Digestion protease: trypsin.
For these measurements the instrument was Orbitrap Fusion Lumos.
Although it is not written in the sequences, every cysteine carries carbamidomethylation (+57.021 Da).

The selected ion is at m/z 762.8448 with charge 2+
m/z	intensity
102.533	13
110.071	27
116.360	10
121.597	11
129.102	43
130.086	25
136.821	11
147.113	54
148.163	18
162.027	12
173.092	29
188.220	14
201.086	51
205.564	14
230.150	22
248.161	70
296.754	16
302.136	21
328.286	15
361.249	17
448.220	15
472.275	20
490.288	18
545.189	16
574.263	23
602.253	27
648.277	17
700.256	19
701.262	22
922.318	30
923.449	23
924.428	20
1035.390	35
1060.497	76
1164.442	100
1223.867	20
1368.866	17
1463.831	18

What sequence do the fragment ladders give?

The precursor has m/z 762.8448 and charge 2+, which gives a neutral mass of 1523.675 Da.

Series: y; read from: C-terminus; start: water plus a proton (19.018):
y1 147.113: +128.095 = K
y2 248.161: +101.048 = T
y3 361.249: +113.088 = L/I
y4 490.288: +129.039 = E
y ion 923.449: +433.161 = a stretch that the mass alone does not identify
y ion 1060.497: +137.048 = H
MH+ minus the last y ion: 464.19 = a stretch that the mass alone does not identify

b ladder from the N-terminus, baseline proton = 1.007:
b2 201.086: +200.079 = a gap, perhaps A + E
b3 302.136: +101.050 = T
b5 602.253: +300.117 = a gap, perhaps H + Y, or N + W
b7 922.318: +320.065 = maybe C(+57.02) + C(+57.02)
b8 1035.390: +113.072 = L/I
b9 1164.442: +129.052 = E
From the final b ion to the full peptide (MH+, water subtracted): 342.23 = a stretch that the mass alone does not identify

Joining the ladders at b 302.136 and y 1060.497: 163.06 = Y

That gives {200.079}TYH{320.065}LELTK; these steps do not settle the rest. L is written for L/I.

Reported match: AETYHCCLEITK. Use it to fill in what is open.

AE accounts for the 200.079 gap (calc. 200.080).
C[Carbamidomethyl]C[Carbamidomethyl] accounts for the 320.065 gap (calc. 320.061).
Calculated mass 1523.675 Da; observed 1523.675 Da.

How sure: very strong, 99%
Annotated peaks:
1164.442: b_9
1060.497: y_8
248.161: y_2
147.113: y_1
201.086: b_2
129.102: y_1-H2O
1035.390: b_8
922.318: b_7
173.092: a_2
110.071: H immonium
602.253: b_5
130.086: y_1-NH3
923.449: y_7
574.263: a_5
230.150: y_2-H2O
302.136: b_3
472.275: y_4-H2O
490.288: y_4
361.249: y_3